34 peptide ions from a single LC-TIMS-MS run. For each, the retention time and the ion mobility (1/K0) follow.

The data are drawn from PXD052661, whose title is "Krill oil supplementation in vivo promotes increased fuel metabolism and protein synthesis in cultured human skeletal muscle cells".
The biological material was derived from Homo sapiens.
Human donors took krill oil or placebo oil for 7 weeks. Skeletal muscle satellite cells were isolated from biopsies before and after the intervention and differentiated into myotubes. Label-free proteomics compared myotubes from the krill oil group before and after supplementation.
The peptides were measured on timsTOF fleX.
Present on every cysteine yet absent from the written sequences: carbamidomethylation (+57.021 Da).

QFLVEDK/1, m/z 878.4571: 16.5 min, 1/K0 1.241
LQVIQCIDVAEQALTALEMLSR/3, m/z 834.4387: 65.3 min, 1/K0 0.950
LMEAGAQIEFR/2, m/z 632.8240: 26.6 min, 1/K0 0.878
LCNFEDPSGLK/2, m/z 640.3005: 22.0 min, 1/K0 0.869
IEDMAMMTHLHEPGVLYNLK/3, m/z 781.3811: 35.0 min, 1/K0 0.895
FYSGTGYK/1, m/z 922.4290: 11.0 min, 1/K0 1.267
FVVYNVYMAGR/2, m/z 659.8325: 31.6 min, 1/K0 0.881
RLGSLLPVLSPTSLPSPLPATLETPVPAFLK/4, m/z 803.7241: 59.7 min, 1/K0 0.986
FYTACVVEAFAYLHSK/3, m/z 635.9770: 43.0 min, 1/K0 0.860
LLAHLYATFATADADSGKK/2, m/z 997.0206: 26.6 min, 1/K0 1.141
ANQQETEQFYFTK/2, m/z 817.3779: 22.4 min, 1/K0 0.964
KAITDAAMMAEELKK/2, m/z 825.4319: 21.9 min, 1/K0 1.019
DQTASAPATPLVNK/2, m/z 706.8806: 18.3 min, 1/K0 0.907
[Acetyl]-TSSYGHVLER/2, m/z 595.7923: 18.0 min, 1/K0 0.860
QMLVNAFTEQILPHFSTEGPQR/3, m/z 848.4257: 48.7 min, 1/K0 0.895
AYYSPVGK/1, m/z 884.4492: 12.5 min, 1/K0 1.236
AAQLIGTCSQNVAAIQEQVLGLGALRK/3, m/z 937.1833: 46.0 min, 1/K0 1.050
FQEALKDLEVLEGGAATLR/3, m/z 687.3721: 41.7 min, 1/K0 0.897
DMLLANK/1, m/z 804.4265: 17.2 min, 1/K0 1.193
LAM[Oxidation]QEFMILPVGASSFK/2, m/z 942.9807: 47.0 min, 1/K0 1.046
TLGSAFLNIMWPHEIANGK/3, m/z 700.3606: 48.8 min, 1/K0 0.861
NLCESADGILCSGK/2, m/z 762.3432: 25.1 min, 1/K0 0.922
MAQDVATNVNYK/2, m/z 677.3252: 15.2 min, 1/K0 0.874
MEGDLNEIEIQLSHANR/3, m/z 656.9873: 32.2 min, 1/K0 0.857
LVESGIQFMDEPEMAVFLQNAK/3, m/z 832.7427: 54.3 min, 1/K0 0.943
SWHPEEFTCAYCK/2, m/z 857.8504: 22.4 min, 1/K0 0.967
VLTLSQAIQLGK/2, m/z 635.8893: 35.2 min, 1/K0 0.903
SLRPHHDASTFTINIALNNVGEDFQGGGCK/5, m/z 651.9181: 33.6 min, 1/K0 0.865
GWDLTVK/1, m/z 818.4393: 23.7 min, 1/K0 1.197
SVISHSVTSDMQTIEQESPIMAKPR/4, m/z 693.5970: 32.3 min, 1/K0 0.874
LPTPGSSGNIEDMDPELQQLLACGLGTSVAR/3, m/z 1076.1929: 56.6 min, 1/K0 1.007
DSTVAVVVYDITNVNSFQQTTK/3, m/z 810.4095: 52.2 min, 1/K0 0.925
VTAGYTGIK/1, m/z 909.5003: 12.2 min, 1/K0 1.268
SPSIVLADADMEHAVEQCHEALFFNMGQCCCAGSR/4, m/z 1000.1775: 44.5 min, 1/K0 1.010